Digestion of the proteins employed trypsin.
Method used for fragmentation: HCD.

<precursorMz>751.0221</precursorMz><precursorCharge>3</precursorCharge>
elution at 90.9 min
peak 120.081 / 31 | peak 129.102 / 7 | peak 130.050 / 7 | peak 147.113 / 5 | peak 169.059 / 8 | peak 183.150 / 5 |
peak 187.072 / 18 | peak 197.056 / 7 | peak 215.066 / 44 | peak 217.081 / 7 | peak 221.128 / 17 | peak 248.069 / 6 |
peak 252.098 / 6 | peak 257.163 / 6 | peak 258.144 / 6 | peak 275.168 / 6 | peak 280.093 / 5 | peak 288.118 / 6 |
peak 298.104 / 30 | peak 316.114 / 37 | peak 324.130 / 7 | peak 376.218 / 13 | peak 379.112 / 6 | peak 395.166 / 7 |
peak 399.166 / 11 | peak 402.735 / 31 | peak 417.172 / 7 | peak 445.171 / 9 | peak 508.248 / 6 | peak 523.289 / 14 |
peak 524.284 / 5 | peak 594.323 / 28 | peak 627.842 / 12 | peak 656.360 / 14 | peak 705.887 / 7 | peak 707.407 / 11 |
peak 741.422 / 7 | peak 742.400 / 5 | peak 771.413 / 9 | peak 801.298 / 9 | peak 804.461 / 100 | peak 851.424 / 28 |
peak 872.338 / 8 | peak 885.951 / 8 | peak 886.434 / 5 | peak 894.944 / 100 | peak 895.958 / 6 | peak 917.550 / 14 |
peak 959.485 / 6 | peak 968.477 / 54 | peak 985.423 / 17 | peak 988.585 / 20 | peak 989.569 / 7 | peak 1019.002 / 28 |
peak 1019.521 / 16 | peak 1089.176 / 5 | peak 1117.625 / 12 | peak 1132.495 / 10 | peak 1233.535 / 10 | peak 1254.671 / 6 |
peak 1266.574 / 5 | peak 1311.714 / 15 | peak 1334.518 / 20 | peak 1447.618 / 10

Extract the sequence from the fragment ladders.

The precursor at m/z 751.0221, charge 3+, has a neutral mass of 2250.044 Da.

y series read C-terminus first; origin at water plus a proton (19.018):
y1 147.113: +128.095 = K
y2 275.168: +128.055 = Q
y3 376.218: +101.050 = T
y4 523.289: +147.071 = F
y5 594.323: +71.034 = A
y6 707.407: +113.084 = L/I
y7 804.461: +97.054 = P
y8 917.550: +113.089 = L/I
y9 988.585: +71.035 = A
y10 1117.625: +129.040 = E
y11 1254.671: +137.046 = H
Remaining mass between the last y ion and MH+: 996.38 = a gap, not read here

In the b series, reading runs from the N-terminus and begins at a proton (1.007):
b 215.066: +214.059 = a gap, not read here
b 316.114: +101.048 = T
b 1334.518: +1018.404 = a gap, not read here
b 1447.618: +113.100 = L/I

b 316.114 plus y 1254.671 differs from the neutral mass plus two protons by 681.27 = a gap, not read here

Reading, N- to C-terminus: (214.059 Da)T(681.27 Da)HEALPLAFTQK (unresolved stretches are given as masses). L stands for leucine or isoleucine, which have the same mass.

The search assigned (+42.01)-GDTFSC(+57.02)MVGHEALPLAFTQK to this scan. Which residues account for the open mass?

214.059 = (+42.01)-GD (calculated 214.059)
681.27 = FSC(+57.02)MVG (calculated 681.261)
Its calculated mass is 2250.045 Da, and the precursor gives 2250.044.

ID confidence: 0.99
Fragment ions: 120.081 Imm-F, 129.102 y1-H2O, 147.113 y1, 187.072 a2, 197.056 b2-H2O, 215.066 b2, 217.081 int(DT), 248.069 int(SC(+57.02)), 257.163 y2-H2O, 258.144 y2-NH3, 275.168 y2, 288.118 a3, 298.104 b3-H2O, 316.114 b3, 324.130 int(GHE), 376.218 y3, 379.112 int(SC(+57.02)M), 395.166 int(GHEA), 402.735 y7^2+, 445.171 b4-H2O, 523.289 y4, 594.323 y5, 627.842 y11^2+, 656.360 y12^2+, 705.887 y13^2+, 707.407 y6, 771.413 y14^2+, 804.461 y7, 851.424 y15^2+, 885.951 y16-H2O^2+, 886.434 y16-NH3^2+, 894.944 y16^2+, 917.550 y8, 959.485 y17-H2O^2+, 968.477 y17^2+, 988.585 y9, 1019.002 y18^2+, 1117.625 y10, 1254.671 y11, 1311.714 y12, 1334.518 b12, 1447.618 b13